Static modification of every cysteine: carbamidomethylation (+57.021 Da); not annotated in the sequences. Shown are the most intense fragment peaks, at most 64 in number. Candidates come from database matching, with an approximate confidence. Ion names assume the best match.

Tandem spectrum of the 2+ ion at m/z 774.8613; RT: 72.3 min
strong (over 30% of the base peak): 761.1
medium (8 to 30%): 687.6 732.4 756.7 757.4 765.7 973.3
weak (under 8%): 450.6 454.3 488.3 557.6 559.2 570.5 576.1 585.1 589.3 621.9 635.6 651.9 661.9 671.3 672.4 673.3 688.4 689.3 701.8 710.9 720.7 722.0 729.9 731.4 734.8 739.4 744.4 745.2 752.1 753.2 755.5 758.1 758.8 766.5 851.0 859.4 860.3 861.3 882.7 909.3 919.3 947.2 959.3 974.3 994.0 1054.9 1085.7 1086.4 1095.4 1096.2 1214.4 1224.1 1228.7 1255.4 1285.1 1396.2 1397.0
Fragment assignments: 454.3 = y4, 559.2 = b5-NH3, 576.1 = b5, 585.1 = y5, 671.3 = b6-H2O, 687.6 = y11^2, 732.4 = y6, 765.7 = p-H2O^2, 860.3 = y7, 973.3 = y8, 974.3 = y8 13C, 1086.4 = y9, 1095.4 = b9, 1214.4 = y10
Interpretation: SSCQIIQFMEGDK[Label:13C(6)]
Reliability: high
Chemical formula: C58[13C]6H103N17O23S2
Monoisotopic mass: 1547.7055 Da
Error: +1.6 ppm
Protein match: DDB1- and CUL4-associated factor 8 (Dcaf8, Q8N7N5)
Observed mass: 1547.708 Da
Residues whose order the peaks leave open: E10-K13

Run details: The sample derives from Mus musculus. Sample details: strain: TtT/GF; material: cultured cells; silac mix: vehicle (light) and SB431542 TGFβ receptor I inhibitor (heavy); fraction: fraction 4. The proteins were cleaved with trypsin. Instrument = LTQ Orbitrap. Fragment tolerance: 0.5 m/z.